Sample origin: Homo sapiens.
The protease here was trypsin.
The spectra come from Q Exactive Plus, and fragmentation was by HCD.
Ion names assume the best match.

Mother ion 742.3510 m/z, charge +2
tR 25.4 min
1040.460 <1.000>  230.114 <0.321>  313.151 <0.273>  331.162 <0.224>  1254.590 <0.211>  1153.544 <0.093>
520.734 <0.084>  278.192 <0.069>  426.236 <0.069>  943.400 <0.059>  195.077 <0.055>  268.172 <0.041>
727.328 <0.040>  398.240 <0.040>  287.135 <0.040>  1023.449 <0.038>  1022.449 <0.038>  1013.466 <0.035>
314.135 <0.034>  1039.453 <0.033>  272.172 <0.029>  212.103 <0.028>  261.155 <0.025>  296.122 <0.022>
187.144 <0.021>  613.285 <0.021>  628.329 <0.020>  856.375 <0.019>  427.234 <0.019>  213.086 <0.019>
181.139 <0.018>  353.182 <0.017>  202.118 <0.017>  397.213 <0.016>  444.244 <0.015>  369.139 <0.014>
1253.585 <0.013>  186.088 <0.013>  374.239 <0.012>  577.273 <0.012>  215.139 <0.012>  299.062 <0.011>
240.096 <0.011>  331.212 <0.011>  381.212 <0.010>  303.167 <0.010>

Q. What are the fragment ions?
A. {"181.139": "y1", "187.144": "int. TL-CO", "202.118": "a2", "212.103": "b2-H2O", "213.086": "b2-NH3", "215.139": "int. TL", "230.114": "b2", "268.172": "y2", "303.167": "a3", "313.151": "b3-H2O", "314.135": "b3-NH3", "331.162": "b3", "397.213": "y3", "426.236": "b4-H2O", "444.244": "b4", "520.734": "y9++", "577.273": "y10++", "613.285": "y5", "628.329": "b6", "727.328": "y6", "856.375": "y7", "943.400": "y8", "1022.449": "y9-H2O", "1023.449": "y9-H2O isotope", "1040.460": "y9", "1153.544": "y10", "1254.590": "y11"}

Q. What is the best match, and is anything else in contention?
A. TQTLPSENSEESR[+6.0201]
Certainty: confident, 99%

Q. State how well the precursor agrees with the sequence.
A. Calculated m/z 742.3520 implies an error of -1.3 ppm.

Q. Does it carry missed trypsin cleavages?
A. There are none.

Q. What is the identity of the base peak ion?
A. The m/z 1040.460 peak is y9, meaning the last 9 residues (PSENSEESR), charge 1+.